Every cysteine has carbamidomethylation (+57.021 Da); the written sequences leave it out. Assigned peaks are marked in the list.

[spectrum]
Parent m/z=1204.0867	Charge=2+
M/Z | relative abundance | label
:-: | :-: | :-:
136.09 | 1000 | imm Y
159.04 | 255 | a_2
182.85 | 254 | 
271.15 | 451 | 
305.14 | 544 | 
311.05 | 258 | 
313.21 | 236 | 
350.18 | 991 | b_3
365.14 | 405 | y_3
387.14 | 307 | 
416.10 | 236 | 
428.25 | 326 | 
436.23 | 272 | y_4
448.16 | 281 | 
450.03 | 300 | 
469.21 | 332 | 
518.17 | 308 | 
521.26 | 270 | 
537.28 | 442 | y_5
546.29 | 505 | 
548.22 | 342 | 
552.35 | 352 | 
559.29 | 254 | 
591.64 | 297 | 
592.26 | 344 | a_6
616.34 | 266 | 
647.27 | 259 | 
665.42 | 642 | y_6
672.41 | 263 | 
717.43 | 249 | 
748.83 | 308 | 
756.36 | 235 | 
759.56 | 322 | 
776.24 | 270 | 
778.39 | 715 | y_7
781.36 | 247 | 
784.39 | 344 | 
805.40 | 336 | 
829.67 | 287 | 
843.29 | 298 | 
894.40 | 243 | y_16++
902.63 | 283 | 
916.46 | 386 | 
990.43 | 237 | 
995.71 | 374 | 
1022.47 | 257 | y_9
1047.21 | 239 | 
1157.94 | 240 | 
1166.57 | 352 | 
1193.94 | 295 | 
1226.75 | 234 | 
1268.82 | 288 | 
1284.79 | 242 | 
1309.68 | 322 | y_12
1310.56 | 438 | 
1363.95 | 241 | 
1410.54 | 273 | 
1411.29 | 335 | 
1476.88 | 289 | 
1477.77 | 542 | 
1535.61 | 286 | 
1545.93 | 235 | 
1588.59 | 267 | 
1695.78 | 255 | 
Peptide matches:
1) SVYVGNLSYDATDEDLKTAFAK - very likely
Formula: C107H163N25O38 | Share of listed intensity explained: 27% | Bond coverage: 9 of 21 | Source protein: RNA-binding region RNP-1 (Tery_1863, Q114F5) | Organism: Trichodesmium erythraeum | Observed mass: 2406.159 Da | Residues whose order the peaks leave open: S1-Y3, V4-N6, L7-D10, A11-D13, E14-D15, F20-K22

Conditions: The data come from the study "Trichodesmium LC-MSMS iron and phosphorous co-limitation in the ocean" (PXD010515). Source organism: Trichodesmium erythraeum IMS101. The sample: strain: IMS101. The protein sample was treated with trypsin for digestion. Which instrument? Orbitrap Fusion. Fragments were measured at unit resolution, so match them within 0.5 m/z.